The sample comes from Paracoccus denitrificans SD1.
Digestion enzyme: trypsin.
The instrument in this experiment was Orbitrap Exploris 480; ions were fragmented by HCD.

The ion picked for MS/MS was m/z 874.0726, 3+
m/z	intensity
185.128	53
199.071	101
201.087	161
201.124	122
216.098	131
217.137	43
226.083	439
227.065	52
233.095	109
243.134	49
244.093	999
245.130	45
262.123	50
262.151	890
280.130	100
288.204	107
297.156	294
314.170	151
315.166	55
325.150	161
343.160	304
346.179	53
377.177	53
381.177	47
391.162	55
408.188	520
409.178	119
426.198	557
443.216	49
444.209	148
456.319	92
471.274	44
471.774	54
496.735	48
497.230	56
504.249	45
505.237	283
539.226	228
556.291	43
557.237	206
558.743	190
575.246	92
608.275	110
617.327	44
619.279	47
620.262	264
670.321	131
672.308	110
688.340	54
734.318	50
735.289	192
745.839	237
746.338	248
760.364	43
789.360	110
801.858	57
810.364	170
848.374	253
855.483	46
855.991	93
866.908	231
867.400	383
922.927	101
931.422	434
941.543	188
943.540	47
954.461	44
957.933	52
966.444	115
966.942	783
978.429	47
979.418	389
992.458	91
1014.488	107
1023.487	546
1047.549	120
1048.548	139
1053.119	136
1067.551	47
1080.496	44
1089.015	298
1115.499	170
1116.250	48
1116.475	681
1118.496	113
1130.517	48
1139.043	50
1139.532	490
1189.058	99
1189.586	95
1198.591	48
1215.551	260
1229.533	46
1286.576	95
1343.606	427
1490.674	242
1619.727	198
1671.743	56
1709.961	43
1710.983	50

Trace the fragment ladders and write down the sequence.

Taking the precursor at m/z 874.0726 with its charge of 3+, we get a neutral mass of 2619.196 Da.

Series: y; read from: C-terminus; start: water plus a proton (19.018):
y2 262.151: +243.133 = perhaps D + K, or R + S (order unknown)
y3 377.177: +115.026 = maybe D
y4 505.237: +128.060 = Q
y5 620.262: +115.025 = D
y6 735.289: +115.027 = D
y7 848.374: +113.085 = L/I
y8 979.418: +131.044 = M
y9 1116.475: +137.057 = H
y10 1215.551: +99.076 = V
y11 1286.576: +71.025 = A
y12 1343.606: +57.030 = G
y13 1490.674: +147.068 = F
y14 1619.727: +129.053 = E
Gap between the last y ion and the whole peptide (MH+): 1000.48 = an open gap

Starting from a proton (1.007), the b series reads from the N-terminus:
b2 244.093: +243.086 = perhaps D + Q, or E + N, or G + W (order unknown)
b3 343.160: +99.067 = V
b4 444.209: +101.049 = T
b5 575.246: +131.037 = M
b6 688.340: +113.094 = L/I

Between the cleavages of b 688.340 and y 1619.727, by the precursor mass: 313.14 = an open gap

Combined: <gap 243.086>VTML<gap 313.14>EFGAVHMLDDQ<gap 115.026><gap 243.133>. These steps give only the mass of each gap. Mass does not tell L from I, so L stands for either.

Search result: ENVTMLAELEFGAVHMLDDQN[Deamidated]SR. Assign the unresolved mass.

EN accounts for the 243.086 gap (calc. 243.086).
AEL accounts for the 313.14 gap (calc. 313.164).
N[Deamidated] accounts for the 115.026 gap (calc. 115.027).
SR accounts for the 243.133 gap (calc. 243.133).
The peptide's calculated mass is 2619.195 Da.

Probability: 0.99
Fragment matches: y2 (262.15), y3 (377.18), y4 (505.24), y5 (620.26), y6 (735.29), y7 (848.37), y8 (979.42), y9 (1116.48), y9^2+ (558.74), y10 (1215.55), y10^2+ (608.28), y11 (1286.58), y12 (1343.61), y12^2+ (672.31), y13 (1490.67), y13^2+ (745.84), y14 (1619.73), y14^2+ (810.36), y15^2+ (866.91), y16^2+ (931.42), y17^2+ (966.94), y18^2+ (1023.49), y19^2+ (1089.02), y20^2+ (1139.53), y21^2+ (1189.06), b2 (244.09), b3 (343.16), b4 (444.21), b5 (575.25), b6 (688.34), y14-NH3^2+ (801.86), y17-H2O^2+ (957.93), y18-H2O^2+ (1014.49), y19-NH3^2+ (1080.50), y20-H2O^2+ (1130.52), b2-H2O (226.08), b2-NH3 (227.07), b3-H2O (325.15), b4-H2O (426.20), b5-H2O (557.24), b6-H2O (670.32), b18-NH3^2+ (992.46), a2 (216.10), a3 (315.17), int LA (185.13), int AE (201.09), int VT (201.12), int ML-CO (217.14), int TM (233.10), int EL (243.13), int ML (245.13), int LAE (314.17), int TML (346.18), int AELE (443.22), y13^2+ isotope (746.34)